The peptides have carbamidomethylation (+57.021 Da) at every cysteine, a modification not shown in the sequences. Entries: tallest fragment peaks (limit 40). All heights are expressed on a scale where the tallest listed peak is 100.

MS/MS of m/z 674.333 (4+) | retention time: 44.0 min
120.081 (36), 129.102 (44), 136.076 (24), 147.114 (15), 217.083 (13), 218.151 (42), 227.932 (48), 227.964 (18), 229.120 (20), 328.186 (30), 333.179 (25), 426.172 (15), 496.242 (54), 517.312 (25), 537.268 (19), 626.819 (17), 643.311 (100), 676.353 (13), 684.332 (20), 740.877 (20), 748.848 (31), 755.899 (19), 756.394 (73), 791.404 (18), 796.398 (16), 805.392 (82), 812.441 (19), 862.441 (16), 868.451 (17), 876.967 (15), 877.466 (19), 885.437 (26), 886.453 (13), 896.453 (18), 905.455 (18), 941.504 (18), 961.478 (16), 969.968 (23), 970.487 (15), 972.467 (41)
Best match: IN(+0.98)GKDSIEKEHVEEISELFYDAK (0.98)
Theoretical neutral mass: 2693.3072 Da; Backbone bonds with an ion: 13 of 22; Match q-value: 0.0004; Order not shown by the fragments: I1-N2, G3-H11
Ion assignments:
mz,ion
120.08,imm F
129.10,y1-H2O
136.08,imm Y
147.11,y1
217.08,int(SE)
218.15,y2
229.12,b2
333.18,y3
496.24,y4
537.27,b14^3
626.82,b11^2
643.31,y5
676.35,b12^2
740.88,b13^2
756.39,y6
796.40,b14-H2O^2
805.39,b14^2
885.44,y7
896.45,b16-H2O^2
905.46,b16^2
969.97,b17^2
972.47,y8

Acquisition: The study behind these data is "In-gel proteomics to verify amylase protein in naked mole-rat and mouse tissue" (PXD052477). The study's record names Mus musculus and Heterocephalus glaber. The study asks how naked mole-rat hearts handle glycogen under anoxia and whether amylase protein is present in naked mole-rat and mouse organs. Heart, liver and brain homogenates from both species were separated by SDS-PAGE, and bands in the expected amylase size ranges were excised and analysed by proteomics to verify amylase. Sample conditions: extract: in-gel tryptic digest. Proteins were digested with trypsin. Data were collected with HCD fragmentation on Orbitrap Exploris 480.